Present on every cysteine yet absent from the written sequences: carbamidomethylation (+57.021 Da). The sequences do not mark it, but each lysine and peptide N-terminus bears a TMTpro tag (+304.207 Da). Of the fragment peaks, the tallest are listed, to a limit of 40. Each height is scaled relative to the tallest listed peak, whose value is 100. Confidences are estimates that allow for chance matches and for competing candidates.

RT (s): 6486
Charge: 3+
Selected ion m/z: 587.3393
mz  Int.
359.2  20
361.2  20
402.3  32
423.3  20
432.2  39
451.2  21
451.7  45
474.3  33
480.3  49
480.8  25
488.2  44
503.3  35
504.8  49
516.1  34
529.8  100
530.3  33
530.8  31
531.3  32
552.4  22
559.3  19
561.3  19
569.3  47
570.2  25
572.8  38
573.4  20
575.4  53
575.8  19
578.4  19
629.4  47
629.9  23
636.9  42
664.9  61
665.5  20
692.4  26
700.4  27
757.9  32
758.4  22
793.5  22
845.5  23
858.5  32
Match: WNALLELLAAEGR
Estimated confidence: probable, 90%
Modified residues: only the fixed ones
Error: +0.4 ppm
Bonds covered: 7 of 12
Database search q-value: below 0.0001
Taxon: Streptomyces formicae
Identified fragments:
361.2  y3
432.2  y4
503.3  y5
572.8  b7++
578.4  y11++
629.4  b8++
664.9  b9++
700.4  b10++
793.5  b12++
858.5  y8

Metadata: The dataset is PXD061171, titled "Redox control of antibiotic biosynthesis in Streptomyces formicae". This one is from Streptomyces formicae. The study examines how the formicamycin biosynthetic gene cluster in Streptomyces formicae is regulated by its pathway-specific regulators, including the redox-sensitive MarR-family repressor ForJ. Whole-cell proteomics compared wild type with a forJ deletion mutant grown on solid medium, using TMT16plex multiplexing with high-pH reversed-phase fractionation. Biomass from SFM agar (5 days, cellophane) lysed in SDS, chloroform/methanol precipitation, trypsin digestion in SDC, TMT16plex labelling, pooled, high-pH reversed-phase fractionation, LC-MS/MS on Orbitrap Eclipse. Sample details: material: whole-cell biomass; medium: SFM agar; time: 5 days growth. The sample was digested using trypsin. How were the spectra acquired? On Orbitrap Eclipse, using CID. MS2 resolution: low (0.5 m/z tolerance).